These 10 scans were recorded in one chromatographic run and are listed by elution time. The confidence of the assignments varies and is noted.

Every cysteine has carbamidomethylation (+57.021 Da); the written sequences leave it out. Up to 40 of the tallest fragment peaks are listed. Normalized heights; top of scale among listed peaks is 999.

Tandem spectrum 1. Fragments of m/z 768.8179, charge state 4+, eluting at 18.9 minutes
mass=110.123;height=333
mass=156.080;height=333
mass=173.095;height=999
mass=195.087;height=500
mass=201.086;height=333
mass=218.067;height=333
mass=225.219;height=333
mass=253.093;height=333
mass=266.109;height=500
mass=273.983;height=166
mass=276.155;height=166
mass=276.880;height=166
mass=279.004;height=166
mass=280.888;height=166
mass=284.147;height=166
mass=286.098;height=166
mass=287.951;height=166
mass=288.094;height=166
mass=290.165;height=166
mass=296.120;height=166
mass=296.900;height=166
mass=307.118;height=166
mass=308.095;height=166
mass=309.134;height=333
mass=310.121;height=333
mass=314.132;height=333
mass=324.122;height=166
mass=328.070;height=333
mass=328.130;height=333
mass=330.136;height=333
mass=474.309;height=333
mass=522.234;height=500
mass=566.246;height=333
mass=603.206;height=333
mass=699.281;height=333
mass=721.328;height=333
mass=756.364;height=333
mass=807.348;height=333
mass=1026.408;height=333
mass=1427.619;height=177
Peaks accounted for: nothing assigned
Best match: none found
Observed mass: 3071.242 Da

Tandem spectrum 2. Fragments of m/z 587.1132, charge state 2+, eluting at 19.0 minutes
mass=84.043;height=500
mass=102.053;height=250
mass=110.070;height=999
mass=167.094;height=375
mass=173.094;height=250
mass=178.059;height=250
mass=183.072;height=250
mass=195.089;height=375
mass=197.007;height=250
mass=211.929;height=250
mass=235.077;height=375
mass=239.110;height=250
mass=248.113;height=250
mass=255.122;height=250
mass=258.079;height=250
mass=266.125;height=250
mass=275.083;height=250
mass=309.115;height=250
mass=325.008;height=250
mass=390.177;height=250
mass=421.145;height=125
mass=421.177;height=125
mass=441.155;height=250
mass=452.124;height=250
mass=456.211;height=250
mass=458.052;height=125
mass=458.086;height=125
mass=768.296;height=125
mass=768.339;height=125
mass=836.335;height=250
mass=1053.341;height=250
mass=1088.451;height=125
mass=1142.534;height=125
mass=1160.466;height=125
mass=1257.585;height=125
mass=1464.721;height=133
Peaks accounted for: nothing assigned
Best match: not identified
Observed mass: 1172.212 Da

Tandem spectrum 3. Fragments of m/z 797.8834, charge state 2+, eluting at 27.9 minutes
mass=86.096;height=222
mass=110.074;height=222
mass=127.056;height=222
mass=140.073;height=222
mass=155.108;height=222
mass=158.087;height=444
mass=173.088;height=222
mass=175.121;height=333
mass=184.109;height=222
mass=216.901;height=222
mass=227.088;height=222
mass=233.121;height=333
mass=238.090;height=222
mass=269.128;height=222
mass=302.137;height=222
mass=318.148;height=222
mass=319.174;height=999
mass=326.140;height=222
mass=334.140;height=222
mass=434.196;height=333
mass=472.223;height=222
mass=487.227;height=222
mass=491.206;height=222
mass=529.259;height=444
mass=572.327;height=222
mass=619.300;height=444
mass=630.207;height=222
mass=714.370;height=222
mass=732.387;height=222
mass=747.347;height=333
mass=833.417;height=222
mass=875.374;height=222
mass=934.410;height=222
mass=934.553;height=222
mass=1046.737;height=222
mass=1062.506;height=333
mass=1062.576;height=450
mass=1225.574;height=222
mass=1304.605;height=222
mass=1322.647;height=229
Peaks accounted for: nothing assigned
Best match: no reliable match
Observed mass: 1593.752 Da

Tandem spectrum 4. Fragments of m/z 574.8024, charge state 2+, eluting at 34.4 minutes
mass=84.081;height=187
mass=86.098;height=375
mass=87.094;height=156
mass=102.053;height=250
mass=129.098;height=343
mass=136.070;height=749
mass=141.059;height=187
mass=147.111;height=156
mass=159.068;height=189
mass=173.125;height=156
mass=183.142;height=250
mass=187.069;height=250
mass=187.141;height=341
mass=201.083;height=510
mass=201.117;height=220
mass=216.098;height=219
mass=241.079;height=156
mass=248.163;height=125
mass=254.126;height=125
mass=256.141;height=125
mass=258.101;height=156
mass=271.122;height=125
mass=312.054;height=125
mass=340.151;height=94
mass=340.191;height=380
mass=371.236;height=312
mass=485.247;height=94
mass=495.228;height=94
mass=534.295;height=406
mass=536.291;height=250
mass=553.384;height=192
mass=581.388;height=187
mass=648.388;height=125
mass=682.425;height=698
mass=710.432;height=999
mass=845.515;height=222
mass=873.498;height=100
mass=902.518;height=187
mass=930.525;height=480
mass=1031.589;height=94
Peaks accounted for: nothing assigned
Best match: not identified
Observed mass: 1147.590 Da

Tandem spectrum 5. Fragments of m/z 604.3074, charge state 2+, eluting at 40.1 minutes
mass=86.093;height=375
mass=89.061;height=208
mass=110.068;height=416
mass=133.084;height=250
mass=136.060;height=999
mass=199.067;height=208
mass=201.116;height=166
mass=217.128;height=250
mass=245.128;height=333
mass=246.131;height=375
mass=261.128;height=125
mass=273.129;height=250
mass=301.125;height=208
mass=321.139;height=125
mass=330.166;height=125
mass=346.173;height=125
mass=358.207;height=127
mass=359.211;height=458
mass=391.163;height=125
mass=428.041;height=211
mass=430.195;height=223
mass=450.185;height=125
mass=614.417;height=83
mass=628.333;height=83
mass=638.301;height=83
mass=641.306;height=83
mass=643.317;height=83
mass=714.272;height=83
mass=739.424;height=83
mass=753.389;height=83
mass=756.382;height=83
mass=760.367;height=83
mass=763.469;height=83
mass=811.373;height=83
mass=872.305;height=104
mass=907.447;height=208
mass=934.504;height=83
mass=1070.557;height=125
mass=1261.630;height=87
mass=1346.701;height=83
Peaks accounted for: nothing assigned
Best match: no peptide assigned
Observed mass: 1206.600 Da

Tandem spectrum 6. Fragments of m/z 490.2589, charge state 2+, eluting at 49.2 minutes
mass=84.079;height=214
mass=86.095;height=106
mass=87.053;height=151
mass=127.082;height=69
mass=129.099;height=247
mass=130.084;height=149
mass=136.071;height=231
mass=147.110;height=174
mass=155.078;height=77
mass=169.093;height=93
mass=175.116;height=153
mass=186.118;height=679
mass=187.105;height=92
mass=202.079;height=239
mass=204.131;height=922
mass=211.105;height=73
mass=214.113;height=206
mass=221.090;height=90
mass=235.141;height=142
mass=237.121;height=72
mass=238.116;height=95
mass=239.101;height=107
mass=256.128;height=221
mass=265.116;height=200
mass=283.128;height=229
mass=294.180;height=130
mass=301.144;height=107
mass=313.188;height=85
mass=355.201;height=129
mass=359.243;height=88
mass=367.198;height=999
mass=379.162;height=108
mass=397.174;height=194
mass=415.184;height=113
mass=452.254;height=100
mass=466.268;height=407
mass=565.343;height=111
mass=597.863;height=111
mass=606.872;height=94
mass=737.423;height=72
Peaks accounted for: 147.11: y1; 204.13: y2; 214.11: b2; 301.14: b3; 129.10: y1-H2O; 130.08: y1-NH3; 187.11: y2-NH3; 186.12: a2; 84.08: Imm-K-NH3; 86.10: Imm-L/I; 87.05: Imm-N
Best match: VNSSSSLTGK, probability 65%
Observed mass: 978.503 Da

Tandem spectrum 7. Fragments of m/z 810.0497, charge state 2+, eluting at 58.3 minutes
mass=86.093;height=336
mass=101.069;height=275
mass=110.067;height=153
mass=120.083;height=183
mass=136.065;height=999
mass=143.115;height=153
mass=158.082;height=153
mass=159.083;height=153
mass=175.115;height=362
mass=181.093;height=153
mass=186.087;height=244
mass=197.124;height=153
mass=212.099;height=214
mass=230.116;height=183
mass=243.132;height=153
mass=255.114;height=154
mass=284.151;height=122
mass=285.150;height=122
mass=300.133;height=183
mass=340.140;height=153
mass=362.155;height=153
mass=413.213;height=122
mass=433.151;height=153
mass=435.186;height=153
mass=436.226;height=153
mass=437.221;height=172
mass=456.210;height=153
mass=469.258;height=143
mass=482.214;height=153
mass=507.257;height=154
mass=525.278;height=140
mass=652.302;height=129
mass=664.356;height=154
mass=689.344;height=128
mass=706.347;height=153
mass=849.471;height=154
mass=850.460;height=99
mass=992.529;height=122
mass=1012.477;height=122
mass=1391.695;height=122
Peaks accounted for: nothing assigned
Best match: not identified
Observed mass: 1618.085 Da

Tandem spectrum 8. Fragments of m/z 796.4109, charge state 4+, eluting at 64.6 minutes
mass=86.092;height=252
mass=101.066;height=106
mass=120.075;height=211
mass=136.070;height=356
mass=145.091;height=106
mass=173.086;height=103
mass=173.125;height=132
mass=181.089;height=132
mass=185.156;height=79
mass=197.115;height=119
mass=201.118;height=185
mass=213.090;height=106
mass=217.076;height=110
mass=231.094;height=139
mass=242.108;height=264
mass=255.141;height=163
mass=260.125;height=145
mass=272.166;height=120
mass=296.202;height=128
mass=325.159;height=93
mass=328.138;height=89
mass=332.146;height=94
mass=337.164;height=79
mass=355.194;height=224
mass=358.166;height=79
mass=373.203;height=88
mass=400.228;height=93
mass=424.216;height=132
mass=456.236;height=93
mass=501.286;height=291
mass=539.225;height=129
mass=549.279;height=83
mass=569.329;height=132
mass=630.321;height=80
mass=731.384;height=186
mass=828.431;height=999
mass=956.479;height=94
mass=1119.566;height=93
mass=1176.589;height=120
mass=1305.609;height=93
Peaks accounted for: nothing assigned
Best match: no peptide assigned
Observed mass: 3181.614 Da
Several fragments fit a peptide of similar m/z: TASIITVFSVSEDGSVLAVEGYQPTETQPR, 4+, precursor 796.16. Ions: 260.13: b3; 373.20: b4; 400.23: y3; 630.32: y5; 828.43: y7; 956.48: y8; 1305.61: y11

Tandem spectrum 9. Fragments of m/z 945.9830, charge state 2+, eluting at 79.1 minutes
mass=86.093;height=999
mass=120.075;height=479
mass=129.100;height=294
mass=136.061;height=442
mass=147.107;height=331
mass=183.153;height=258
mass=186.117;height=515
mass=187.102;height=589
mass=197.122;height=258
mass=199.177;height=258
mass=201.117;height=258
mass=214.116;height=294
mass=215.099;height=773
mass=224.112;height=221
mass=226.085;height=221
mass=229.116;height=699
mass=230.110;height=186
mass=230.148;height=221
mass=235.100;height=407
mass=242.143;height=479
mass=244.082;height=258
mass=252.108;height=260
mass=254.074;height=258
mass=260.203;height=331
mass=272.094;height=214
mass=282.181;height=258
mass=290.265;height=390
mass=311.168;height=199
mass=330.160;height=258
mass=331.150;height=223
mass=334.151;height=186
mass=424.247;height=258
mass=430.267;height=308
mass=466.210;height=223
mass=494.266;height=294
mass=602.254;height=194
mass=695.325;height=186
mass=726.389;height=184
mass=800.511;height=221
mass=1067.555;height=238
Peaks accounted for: nothing assigned
Best match: unidentified
Observed mass: 1889.951 Da

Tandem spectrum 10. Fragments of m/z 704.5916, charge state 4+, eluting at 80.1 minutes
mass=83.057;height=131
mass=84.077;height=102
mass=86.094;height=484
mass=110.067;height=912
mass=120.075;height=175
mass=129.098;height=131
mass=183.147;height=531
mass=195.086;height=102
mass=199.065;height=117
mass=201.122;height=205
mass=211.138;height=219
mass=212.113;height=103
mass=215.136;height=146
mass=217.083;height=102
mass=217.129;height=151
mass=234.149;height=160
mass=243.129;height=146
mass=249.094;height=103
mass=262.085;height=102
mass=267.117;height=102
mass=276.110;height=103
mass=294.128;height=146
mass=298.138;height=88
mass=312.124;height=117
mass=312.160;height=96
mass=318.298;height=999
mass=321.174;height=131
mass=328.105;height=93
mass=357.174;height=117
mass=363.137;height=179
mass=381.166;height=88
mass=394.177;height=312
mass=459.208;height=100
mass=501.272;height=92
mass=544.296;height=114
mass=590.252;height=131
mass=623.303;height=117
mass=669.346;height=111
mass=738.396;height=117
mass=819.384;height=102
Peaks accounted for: nothing assigned
Best match: unknown
Observed mass: 2814.337 Da

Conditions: Phosphoproteomic-style LC-MS/MS runs of what is probably Klebsiella pneumoniae, with peptides enriched by hydroxy acid-modified metal oxide chromatography (HAMMOC). Runs include enriched samples, a precipitate fraction and a magA-labelled sample set, each in duplicate. The proteins had been digested by trypsin.